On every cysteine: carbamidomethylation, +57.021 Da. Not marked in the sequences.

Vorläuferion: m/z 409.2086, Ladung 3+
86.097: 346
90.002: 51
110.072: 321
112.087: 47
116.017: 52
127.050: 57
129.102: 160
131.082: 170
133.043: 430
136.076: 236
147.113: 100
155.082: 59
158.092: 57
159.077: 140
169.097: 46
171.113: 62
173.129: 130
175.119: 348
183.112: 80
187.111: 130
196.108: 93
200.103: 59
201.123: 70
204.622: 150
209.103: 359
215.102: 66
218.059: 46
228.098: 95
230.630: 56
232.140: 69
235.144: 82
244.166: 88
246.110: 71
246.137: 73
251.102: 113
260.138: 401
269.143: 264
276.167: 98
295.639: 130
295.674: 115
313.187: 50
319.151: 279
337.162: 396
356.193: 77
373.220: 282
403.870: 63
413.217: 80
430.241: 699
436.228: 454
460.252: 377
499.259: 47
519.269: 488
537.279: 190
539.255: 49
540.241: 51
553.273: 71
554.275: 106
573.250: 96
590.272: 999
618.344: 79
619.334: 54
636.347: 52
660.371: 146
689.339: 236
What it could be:
* HAQVTVCGPTR (99%)
Share of listed intensity explained: 67%; Backbone bonds with an ion: 9 of 10; From protein: TadE-like domain-containing protein (MXAN_1146, Q1DD67); Measured neutral mass: 1224.604 Da; Residues the ladder does not order: H1-A2
Peak labels:
y5 590.27
y4 430.24
b5-H2O 519.27
b4 436.23
C(cam) immonium 133.04
b5-H2O++ 260.14
b3 337.16
b2 209.10
y1 175.12
H immonium 110.07
y3 373.22
b3-H2O 319.15
b5++ 269.14
y6 689.34
b5 537.28
internal-VT-CO 173.13
y3++ 187.11
y5++ 295.64
y2 276.17
y5-NH3 573.25
internal-VT-H2O 183.11
y4-NH3 413.22
y3-NH3 356.19
internal-VT 201.12
internal-AQ 200.10
internal-GP 155.08
y1-NH3 158.09
b6 636.35
R-NH3 immonium 112.09
internal-CG 218.06

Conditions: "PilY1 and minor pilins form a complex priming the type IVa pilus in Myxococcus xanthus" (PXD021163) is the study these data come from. The sample was prepared from Myxococcus xanthus DK 1622. Sample conditions: strain: DK1622 derivative. Proteins were cut into peptides with trypsin. MS used: Q Exactive.